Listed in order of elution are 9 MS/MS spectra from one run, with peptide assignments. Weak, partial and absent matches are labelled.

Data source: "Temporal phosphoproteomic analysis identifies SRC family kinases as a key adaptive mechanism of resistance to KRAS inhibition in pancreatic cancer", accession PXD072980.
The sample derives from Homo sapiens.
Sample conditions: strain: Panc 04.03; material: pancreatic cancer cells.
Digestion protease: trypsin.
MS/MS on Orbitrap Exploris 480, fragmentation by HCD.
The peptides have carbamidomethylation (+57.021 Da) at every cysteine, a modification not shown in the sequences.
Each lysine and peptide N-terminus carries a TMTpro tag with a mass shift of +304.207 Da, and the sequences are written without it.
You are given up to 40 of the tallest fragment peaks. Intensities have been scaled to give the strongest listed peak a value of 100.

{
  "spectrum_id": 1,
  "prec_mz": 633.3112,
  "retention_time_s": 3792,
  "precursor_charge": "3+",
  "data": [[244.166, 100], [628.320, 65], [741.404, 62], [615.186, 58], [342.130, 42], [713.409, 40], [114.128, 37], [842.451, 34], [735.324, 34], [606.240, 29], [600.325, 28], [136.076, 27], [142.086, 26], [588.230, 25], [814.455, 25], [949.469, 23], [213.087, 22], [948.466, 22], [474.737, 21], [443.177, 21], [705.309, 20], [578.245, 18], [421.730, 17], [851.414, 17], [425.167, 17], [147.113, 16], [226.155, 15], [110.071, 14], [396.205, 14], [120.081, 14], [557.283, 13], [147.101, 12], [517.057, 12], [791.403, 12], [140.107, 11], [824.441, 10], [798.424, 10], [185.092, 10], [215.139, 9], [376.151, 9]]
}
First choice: unidentified
Precursor neutral mass: 1896.912 Da

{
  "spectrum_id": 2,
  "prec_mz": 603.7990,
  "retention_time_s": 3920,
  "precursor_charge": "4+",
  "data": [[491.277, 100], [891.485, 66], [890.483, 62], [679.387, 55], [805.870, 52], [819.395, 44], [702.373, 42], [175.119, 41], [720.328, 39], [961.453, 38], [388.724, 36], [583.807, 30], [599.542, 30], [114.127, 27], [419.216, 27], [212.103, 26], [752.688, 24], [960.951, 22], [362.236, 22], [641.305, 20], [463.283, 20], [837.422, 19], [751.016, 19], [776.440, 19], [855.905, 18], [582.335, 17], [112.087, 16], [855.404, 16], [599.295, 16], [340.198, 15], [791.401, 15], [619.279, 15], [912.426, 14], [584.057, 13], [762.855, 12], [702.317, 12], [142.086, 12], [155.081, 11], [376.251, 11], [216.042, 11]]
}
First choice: SVSTPSEAGSQDSGDGAVGSRR with an M+1 precursor, probability 50%
Precursor neutral mass: 2411.167 Da (M+1 peak)
Fragment annotation: b4 (679.387) | y1 (175.119) | y20²⁺ isotope (961.453) | parent-NH3⁴⁺ isotope (599.542) | y20²⁺ (960.951) | b5 (776.440) | R-NH3 immonium (112.087) | parent-NH3⁴⁺ (599.295)

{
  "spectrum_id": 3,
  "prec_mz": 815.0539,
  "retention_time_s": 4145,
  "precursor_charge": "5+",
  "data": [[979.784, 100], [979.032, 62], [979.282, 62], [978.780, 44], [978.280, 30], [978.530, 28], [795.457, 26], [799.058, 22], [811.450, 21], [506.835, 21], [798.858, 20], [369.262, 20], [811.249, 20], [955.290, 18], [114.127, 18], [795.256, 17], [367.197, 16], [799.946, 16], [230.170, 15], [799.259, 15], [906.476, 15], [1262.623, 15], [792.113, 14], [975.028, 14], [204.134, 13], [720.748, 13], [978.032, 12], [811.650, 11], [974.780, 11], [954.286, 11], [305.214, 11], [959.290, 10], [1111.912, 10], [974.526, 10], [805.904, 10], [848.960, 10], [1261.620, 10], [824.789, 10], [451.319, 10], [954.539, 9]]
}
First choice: KPSTSSVTSDEKVDY(+79.97)VQVDKEK with an M+1 precursor, probability 70%
Precursor neutral mass: 4070.233 Da (M+1 peak)
Fragment annotation: parent-H3PO4⁵⁺ isotope (795.457) | parent-NH3⁵⁺ (811.450) | y3²⁺ (506.835) | b1²⁺ (369.262) | parent-H2O⁵⁺ (811.249) | parent-H3PO4⁵⁺ (795.256) | b10²⁺ (799.946) | y9²⁺ (906.476) | b14³⁺ (792.113) | b12³⁺ (720.748) | parent-NH3⁵⁺ isotope (811.650) | tag ion (305.214) | y21³⁺ (1111.912) | y8²⁺ (848.960) | y12³⁺ (824.789) | y1 (451.319)

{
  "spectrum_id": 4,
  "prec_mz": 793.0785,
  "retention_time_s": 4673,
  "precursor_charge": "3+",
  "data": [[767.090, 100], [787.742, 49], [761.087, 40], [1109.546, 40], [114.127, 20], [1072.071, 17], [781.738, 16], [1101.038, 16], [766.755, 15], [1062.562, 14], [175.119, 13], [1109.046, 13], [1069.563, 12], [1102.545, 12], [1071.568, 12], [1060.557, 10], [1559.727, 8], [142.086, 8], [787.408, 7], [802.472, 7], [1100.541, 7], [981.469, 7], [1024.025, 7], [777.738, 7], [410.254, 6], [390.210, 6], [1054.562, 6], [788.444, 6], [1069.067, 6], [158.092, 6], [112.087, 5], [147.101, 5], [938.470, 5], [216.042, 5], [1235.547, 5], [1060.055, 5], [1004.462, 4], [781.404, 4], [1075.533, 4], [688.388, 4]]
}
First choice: LSSARPGGLGSSSLY(+79.97)GLGASR, probability 55%
Precursor neutral mass: 2376.214 Da
Fragment annotation: y1 (175.119) | parent-NH3³⁺ (787.408) | b5-NH3 (802.472) | b5²⁺ (410.254) | y4 (390.210) | y1-NH3 (158.092) | R-NH3 immonium (112.087) | Y(ph) immonium (216.042)

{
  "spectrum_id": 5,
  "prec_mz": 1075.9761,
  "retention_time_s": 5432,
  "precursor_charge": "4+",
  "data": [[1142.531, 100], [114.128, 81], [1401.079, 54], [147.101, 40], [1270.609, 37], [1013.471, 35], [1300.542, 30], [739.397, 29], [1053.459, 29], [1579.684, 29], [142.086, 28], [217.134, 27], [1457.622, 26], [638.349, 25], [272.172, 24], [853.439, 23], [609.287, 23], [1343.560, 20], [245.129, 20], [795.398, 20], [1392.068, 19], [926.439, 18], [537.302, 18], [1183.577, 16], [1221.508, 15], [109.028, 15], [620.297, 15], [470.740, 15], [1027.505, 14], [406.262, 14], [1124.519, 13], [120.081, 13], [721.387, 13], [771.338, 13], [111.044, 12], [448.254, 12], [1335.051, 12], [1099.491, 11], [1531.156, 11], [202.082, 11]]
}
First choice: TMTTNSSDPFLNSGTY(+79.97)HSRDESTDSGLSMSSYSVPR with an M+2 precursor, probability 45%; TMTTNSSDPFLNSGT(+79.97)YHSRDESTDSGLSMSSYSVPR with an M+2 precursor, probability 15%; TMTTNSSDPFLNS(+79.97)GTYHSRDESTDSGLSMSSYSVPR with an M+2 precursor, probability 15%; TMTTNSSDPFLN(+0.98)SGT(+79.97)YHSRDESTDSGLSMSSYSVPR with an M+1 precursor, probability 5%
Precursor neutral mass: 4299.875 Da (M+2 peak)
Fragment annotation, taking the likeliest candidate: b8 (1142.531) | y12 (1270.609) | y9 (1013.471) | b4 (739.397) | int PF-CO (217.134) | b23²⁺ (1457.622) | b3 (638.349) | y2 (272.172) | b5 (853.439) | y24²⁺ (1343.560) | int PF (245.129) | y7 (795.398) | y25-NH3²⁺ (1392.068) | y8 (926.439) | b2 (537.302) | y11 (1183.577) | b7 (1027.505) | b1 (406.262) | b8-H2O (1124.519) | F immonium (120.081) | b4-H2O (721.387) | y24-NH3²⁺ (1335.051) | y20²⁺ (1099.491) | int NS (202.082)

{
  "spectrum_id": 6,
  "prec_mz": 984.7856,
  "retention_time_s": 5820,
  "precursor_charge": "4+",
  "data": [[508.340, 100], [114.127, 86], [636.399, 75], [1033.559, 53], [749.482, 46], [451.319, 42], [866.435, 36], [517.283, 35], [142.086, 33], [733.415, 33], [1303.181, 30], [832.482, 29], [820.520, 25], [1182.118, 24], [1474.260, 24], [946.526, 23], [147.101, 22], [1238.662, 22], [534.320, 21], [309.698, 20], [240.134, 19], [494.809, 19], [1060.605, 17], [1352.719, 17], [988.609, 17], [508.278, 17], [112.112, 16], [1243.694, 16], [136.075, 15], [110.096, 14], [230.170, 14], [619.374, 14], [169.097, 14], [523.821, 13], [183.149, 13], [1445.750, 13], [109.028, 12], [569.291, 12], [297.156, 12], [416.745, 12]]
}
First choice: TQAQVNSPIVTENKY(+79.97)IEVGEGPAALQGK with an M+2 precursor, probability 70%; TQAQVNSPIVT(+79.97)ENKYIEVGEGPAALQGK with an M+2 precursor, probability 20%
These differ only in where the modification sits.
Precursor neutral mass: 3935.113 Da (M+2 peak)
Fragment annotation, taking the likeliest candidate: y2 (508.340) | y3 (636.399) | b7 (1033.559) | y4 (749.482) | y1 (451.319) | b4 (733.415) | b5 (832.482) | y5 (820.520) | b6 (946.526) | b2 (534.320) | int PAA (240.134) | y7²⁺ (494.809) | y7 (988.609) | b9 (1243.694) | Y immonium (136.075) | y3-NH3 (619.374) | int PA (169.097) | int GPAA (297.156)

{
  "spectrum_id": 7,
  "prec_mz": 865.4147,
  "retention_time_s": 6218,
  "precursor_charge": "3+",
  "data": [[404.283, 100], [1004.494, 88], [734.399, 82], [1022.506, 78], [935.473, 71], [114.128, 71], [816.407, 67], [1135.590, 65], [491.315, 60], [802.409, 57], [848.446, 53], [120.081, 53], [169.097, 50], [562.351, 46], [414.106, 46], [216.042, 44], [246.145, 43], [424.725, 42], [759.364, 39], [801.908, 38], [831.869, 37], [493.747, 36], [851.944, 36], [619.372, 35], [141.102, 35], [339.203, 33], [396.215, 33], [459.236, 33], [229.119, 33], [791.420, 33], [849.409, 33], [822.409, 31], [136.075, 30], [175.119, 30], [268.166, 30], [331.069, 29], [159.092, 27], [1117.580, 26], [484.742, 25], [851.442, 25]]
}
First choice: VSAGN(+0.98)GGS(+79.97)SLSYTNPAVAATSANL, probability 60%
Precursor neutral mass: 2593.222 Da
Fragment annotation: b1 (404.283) | b9-H3PO4 (1004.494) | b5 (734.399) | b2 (491.315) | b7 (848.446) | b3 (562.351) | y2 (246.145) | b4 (619.372) | int PAVA (339.203) | y2-NH3 (229.119) | b6 (791.420) | Y immonium (136.075) | int PAV (268.166) | b10-H3PO4 (1117.580)

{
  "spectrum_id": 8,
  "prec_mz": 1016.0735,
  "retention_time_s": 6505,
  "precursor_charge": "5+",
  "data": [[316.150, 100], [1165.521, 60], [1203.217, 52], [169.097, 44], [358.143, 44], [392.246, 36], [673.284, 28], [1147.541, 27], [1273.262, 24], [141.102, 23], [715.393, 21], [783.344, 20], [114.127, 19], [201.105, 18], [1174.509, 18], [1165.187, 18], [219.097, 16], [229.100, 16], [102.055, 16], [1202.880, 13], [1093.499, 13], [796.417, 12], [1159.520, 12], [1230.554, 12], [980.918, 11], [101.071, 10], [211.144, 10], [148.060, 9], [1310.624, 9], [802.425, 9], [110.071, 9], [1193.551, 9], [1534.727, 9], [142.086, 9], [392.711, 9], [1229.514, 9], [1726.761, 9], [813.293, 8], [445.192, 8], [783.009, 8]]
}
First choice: SPPESESEPY(+79.97)TFSHPNNGDVSSKDTDIPLLNTQEPMEPAE with an M+2 precursor, probability 60%; SPPESESEPY(+79.97)TFSHPNN(+0.98)GDVSSKDTDIPLLNTQEPMEPAE with an M+1 precursor, probability 10%
Deamidation and a 13C precursor both add about 1 Da.
Precursor neutral mass: 5075.331 Da (M+2 peak)
Fragment annotation, taking the likeliest candidate: y3 (316.150) | b26³⁺ isotope (1165.521) | b27³⁺ isotope (1203.217) | int EPM (358.143) | b1 (392.246) | y6 (673.284) | b8 (1147.541) | b4 (715.393) | b26³⁺ (1165.187) | y2 (219.097) | E immonium (102.055) | b27³⁺ (1202.880) | Q immonium (101.071) | y1 (148.060) | b30³⁺ (1310.624) | b5 (802.425) | H immonium (110.071) | int PY(+79.97)TFSH (813.293) | y4 (445.192)

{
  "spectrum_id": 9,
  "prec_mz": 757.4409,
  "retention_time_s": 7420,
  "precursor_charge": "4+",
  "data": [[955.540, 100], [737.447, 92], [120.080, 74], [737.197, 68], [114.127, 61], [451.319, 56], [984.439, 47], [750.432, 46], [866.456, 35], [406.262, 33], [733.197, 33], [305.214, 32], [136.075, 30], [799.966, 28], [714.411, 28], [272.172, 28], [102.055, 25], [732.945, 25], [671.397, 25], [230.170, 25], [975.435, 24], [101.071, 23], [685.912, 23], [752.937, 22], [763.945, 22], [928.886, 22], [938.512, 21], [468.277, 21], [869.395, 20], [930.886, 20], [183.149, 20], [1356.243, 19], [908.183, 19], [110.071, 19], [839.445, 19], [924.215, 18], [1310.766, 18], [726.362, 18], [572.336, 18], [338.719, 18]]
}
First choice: YEEIVKEVSTY(+79.97)IKK with an M+1 precursor, probability 95%
Explained intensity: 30%
Precursor neutral mass: 3025.734 Da (M+1 peak)
Fragment annotation: y1 (451.319) | b7²⁺ (750.432) | tag ion (305.214) | Y immonium (136.075) | b8²⁺ (799.966) | y6²⁺ (714.411) | E immonium (102.055) | b6²⁺ (685.912) | parent-NH3⁴⁺ (752.937) | y7²⁺ (763.945) | b5 (938.512) | b1 (468.277) | b4 (839.445) | b3 (726.362)